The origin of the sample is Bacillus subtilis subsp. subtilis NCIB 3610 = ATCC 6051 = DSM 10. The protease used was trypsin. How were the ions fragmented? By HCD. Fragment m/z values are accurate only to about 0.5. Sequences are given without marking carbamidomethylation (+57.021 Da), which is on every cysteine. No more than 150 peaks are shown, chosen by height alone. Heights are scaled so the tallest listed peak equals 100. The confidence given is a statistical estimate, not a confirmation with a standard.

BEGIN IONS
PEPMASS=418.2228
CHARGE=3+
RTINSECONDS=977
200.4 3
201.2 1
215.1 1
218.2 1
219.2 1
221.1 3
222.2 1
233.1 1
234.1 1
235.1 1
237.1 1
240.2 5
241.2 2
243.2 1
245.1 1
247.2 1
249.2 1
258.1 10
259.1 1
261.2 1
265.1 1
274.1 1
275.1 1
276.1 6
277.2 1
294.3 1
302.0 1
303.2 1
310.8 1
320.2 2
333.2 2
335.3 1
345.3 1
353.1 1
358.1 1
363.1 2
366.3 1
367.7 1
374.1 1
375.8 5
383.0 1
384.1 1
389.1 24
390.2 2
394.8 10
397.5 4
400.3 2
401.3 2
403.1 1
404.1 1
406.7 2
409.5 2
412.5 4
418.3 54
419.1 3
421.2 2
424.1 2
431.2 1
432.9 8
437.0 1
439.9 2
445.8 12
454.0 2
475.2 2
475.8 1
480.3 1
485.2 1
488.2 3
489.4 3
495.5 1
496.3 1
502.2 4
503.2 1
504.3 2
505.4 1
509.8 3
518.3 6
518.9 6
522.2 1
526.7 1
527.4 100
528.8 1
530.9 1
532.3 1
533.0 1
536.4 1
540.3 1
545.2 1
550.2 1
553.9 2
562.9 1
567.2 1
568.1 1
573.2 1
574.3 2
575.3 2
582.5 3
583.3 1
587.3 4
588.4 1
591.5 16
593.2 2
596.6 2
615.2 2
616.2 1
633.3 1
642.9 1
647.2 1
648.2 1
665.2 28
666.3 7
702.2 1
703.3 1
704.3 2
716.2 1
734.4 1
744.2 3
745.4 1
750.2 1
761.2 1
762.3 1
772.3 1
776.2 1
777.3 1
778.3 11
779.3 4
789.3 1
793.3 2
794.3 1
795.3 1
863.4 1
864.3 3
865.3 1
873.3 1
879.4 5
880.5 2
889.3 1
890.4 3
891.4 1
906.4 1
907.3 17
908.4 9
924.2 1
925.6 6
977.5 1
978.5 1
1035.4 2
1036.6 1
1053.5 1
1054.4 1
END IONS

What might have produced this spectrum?
AKYTREDIEK
Probability correct: 99%

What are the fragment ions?
258.1 is y2-18 or y6-18^3 | 276.1 is y2 | 389.1 is y3 | 390.2 is y3 iso1 | 394.8 is y9^3 | 432.9 is b7^2 | 445.8 is y7^2 | 504.3 is y4 | 527.4 is y8^2 | 591.5 is y9^2 | 864.3 is b7 | 865.3 is b7 iso1 | 890.4 is y7 | 891.4 is y7 iso1

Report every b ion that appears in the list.
b7.

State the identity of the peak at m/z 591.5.
Peak m/z 591.5 -> y9^2: the last 9 residues (KYTREDIEK), charge 2+.